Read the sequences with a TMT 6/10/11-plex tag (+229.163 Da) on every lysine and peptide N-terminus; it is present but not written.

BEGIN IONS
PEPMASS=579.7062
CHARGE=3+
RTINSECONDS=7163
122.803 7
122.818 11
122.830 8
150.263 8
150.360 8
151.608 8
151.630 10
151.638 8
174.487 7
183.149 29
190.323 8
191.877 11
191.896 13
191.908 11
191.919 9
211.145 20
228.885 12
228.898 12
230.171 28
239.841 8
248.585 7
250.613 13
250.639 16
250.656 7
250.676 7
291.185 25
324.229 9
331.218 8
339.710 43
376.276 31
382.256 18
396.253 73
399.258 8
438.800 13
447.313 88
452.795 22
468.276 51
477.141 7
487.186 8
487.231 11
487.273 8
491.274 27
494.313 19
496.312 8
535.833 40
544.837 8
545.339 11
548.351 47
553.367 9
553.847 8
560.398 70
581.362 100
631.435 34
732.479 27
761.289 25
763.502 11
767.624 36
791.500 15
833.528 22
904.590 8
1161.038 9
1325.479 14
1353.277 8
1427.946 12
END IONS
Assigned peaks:
b3	581.362
y2	447.313
b5++	396.253
y3	560.398
b2	468.276
b4++	339.710
y4	631.435
y1	376.276
IP-CO internal	183.149
whole tag	230.171
y5	732.479
b3++	291.185
b6++	452.795
y6	833.528
IP internal	211.145
b7-H2O++	494.313
b5	791.500
b8-H2O++ 13C	545.339
a5	763.502
a3	553.367
IPI internal	324.229
b8-H2O++	544.837
b1	331.218
b8++	553.847
b6	904.590
Peptide matches: {"THIPIITTALAK": "very strong"}
PTMs: only the fixed ones | Chemical formula: C75[13C]8H143N17[15N]2O20 | Error: +0.1 ppm | Share of listed intensity explained: 60% | Bond coverage: 11 of 11 | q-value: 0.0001 | Protein: Pyruvate oxidase (spxB, A0AAP8LWI6) | Residues whose order the peaks leave open: none

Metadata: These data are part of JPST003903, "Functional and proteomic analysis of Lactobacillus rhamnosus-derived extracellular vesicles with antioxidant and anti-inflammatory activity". Organism: Lacticaseibacillus rhamnosus. The peptides result from digestion with trypsin. Note that fragmentation was by HCD.